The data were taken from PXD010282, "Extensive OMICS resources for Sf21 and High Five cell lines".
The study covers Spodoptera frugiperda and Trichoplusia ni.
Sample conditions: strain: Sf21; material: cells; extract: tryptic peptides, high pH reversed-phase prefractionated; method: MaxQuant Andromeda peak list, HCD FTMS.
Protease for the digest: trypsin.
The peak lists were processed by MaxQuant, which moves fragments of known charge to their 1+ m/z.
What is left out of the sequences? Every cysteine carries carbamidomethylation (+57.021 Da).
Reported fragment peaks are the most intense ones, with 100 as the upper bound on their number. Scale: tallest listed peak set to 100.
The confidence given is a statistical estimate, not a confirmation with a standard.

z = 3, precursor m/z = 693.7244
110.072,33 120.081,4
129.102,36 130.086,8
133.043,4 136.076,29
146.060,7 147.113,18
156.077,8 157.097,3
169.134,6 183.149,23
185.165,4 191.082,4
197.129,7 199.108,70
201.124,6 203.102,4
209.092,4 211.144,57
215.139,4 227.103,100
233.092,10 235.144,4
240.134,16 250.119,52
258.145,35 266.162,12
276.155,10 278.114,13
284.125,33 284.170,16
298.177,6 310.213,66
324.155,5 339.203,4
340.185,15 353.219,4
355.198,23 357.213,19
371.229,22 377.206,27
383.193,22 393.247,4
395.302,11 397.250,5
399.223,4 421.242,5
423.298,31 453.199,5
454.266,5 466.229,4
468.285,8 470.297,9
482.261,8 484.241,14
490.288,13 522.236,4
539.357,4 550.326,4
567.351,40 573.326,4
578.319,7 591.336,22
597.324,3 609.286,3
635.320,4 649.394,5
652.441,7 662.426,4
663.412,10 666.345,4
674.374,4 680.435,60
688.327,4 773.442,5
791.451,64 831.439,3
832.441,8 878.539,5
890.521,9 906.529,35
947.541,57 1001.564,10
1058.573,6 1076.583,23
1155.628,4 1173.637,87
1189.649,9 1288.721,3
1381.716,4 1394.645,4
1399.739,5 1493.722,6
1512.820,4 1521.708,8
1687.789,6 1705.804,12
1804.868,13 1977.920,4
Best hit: KEPLVLPEPEGVVTTLTEK (0.99)
Modifications: none
Chemical formula: C94H159N21O31
Calculated mass: 2078.1511 Da
Precursor error: +0.1 ppm
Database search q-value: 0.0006
Order taken from the database: K1-E2, P7-E8, V13-T14
Peak labels: y1 at 147.113, y2 at 276.155, y3 at 377.206, y4 at 490.288, y5 at 591.336, y7 at 791.451, y8 at 890.521, y9 at 947.541, y10 at 1076.583, y11 at 1173.637, y13 at 1399.739, y14 at 1512.820, b2 at 258.145, b3 at 355.198, b4 at 468.285, b5 at 567.351, b6 at 680.435, b8 at 906.529, b11 at 1189.649, b12 at 1288.721, y1-H2O at 129.102, y1-NH3 at 130.086, y5-H2O at 573.326, y6-H2O at 674.374, y7-H2O at 773.442, y10-H2O at 1058.573, y11-H2O at 1155.628, y11-H2O 2+ at 578.319, y13-H2O at 1381.716, b2-H2O at 240.134, b5-NH3 at 550.326, b6-H2O at 662.426, b6-NH3 at 663.412, a5 at 539.357, a6 at 652.441, a8 at 878.539, int(GV) at 157.097, int(PL-CO) at 183.149, int(TL-H2O) at 197.129, int(EP-CO) at 199.108, int(VT) at 201.124, int(TT) at 203.102, int(EP-H2O) at 209.092, int(PL) at 211.144, int(TL) at 215.139, int(EP) at 227.103, int(PEG) at 284.125, int(PLV) at 310.213, int(PEP) at 324.155, int(EPL) at 340.185, int(GVVT) at 357.213, int(PEGV) at 383.193, int(PLVL) at 423.298, int(PEPE) at 453.199, int(PEGVV) at 482.261, int(PEPEGV) at 609.286, int(PLVLPE) at 649.394